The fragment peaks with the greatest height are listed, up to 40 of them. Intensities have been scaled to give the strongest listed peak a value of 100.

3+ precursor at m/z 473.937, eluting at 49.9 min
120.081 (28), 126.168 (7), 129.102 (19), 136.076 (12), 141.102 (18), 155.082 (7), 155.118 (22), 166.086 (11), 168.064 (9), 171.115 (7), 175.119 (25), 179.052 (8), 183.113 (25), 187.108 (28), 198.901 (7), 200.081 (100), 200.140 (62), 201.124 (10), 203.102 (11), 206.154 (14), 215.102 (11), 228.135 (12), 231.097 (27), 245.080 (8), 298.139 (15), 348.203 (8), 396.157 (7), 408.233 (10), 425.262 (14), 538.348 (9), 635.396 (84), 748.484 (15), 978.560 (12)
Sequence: NIDVTEIPIHIR (0.99)
Share of listed intensity explained: 36%
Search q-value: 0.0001
Measured neutral mass: 1418.789 Da
Peak identities:
120.081 28 ?
126.168 7 ?
129.102 19 ?
136.076 12 ?
141.102 18 ?
155.082 7 ?
155.118 22 ?
166.086 11 ?
168.064 9 ?
171.115 7 ?
175.119 25 y1
179.052 8 ?
183.113 25 ?
187.108 28 ?
198.901 7 ?
200.081 100 ?
200.140 62 a2
201.124 10 ?
203.102 11 ?
206.154 14 ?
215.102 11 ?
228.135 12 b2
231.097 27 ?
245.080 8 ?
298.139 15 ?
348.203 8 int(PIH)
396.157 7 ?
408.233 10 y3-17
425.262 14 y3
538.348 9 y4
635.396 84 y5
748.484 15 y6
978.560 12 ?

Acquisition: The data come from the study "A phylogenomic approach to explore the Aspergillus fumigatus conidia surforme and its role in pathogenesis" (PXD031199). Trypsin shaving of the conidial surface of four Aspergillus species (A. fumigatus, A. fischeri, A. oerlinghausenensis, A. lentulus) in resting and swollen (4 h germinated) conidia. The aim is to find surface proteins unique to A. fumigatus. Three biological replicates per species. Experimental condition: material: conidial surface peptides (trypsin shaving); medium: potato dextrose agar. Digestion protease: trypsin. Spectra from Q Exactive HF.